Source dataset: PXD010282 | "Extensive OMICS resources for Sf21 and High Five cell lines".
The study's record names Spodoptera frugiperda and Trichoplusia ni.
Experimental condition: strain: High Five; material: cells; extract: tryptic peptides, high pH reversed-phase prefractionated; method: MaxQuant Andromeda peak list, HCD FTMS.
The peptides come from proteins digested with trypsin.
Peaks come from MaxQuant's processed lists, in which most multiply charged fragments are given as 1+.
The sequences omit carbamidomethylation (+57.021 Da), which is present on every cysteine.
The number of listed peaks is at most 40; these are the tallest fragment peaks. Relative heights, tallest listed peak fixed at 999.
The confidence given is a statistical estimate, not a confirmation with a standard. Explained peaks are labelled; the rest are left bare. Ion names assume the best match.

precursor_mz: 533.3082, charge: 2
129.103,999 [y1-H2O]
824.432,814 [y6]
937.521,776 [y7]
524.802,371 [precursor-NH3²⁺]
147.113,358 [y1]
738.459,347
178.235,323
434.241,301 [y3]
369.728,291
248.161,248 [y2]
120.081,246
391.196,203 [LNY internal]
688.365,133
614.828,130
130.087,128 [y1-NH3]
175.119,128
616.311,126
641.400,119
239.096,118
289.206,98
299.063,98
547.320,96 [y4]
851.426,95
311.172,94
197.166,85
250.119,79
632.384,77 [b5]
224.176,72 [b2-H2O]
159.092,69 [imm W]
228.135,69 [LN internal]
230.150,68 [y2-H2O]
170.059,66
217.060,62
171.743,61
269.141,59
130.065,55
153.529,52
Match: KLNYLWTK 0.99
Chemical formula: C52H80N12O12
Precursor error: -0.0 ppm
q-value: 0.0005
Measured neutral mass: 1064.602 Da